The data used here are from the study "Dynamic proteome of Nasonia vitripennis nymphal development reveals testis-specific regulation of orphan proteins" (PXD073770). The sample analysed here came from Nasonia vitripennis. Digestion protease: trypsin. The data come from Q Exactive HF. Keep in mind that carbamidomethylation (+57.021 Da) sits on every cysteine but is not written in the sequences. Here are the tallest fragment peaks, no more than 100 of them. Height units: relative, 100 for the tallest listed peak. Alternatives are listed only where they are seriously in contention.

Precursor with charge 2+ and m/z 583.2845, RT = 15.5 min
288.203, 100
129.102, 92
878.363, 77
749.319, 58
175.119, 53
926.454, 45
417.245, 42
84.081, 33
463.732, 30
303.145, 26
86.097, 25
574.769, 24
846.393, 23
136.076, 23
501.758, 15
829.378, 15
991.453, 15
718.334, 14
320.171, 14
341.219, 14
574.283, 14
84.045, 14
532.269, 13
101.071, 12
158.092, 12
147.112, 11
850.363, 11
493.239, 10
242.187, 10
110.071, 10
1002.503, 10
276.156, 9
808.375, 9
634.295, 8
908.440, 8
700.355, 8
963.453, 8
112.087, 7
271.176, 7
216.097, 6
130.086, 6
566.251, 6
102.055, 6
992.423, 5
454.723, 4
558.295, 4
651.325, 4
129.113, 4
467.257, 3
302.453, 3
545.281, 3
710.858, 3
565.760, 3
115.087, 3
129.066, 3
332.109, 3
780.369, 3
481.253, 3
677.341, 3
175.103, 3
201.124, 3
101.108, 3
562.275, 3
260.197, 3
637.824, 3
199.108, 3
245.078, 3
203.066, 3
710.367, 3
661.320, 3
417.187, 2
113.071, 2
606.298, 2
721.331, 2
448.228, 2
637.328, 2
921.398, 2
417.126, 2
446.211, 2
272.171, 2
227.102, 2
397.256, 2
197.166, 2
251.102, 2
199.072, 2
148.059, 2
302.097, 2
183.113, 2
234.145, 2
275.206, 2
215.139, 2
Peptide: YRQGEDELR
Confidence: very high
PTMs: none
Chemical formula: C48H76N16O18
Calculated monoisotopic mass: 1164.5523 Da
Mass error: +1.8 ppm
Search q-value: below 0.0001
Fragment annotation:
288.20 → y2
878.36 → b7
749.32 → b6
175.12 → y1
417.25 → y3
303.15 → b2-NH3
86.10 → immonium L/I
574.77 → precursor-NH3(2+)
846.39 → y7
136.08 → immonium Y
501.76 → y8(2+)
829.38 → y7-NH3
991.45 → b8
718.33 → y6
320.17 → b2
574.28 → precursor-H2O(2+)
84.05 → immonium E-H2O
532.27 → y4
101.07 → immonium Q
158.09 → y1-NH3
850.36 → a7
493.24 → y8-NH3(2+)
1002.50 → y8
634.30 → b5
963.45 → a8
112.09 → immonium R-NH3
271.18 → y2-NH3
102.06 → immonium E
129.11 → immonium R
245.08 → int ED
661.32 → y5
606.30 → a5
448.23 → b3
302.10 → int GED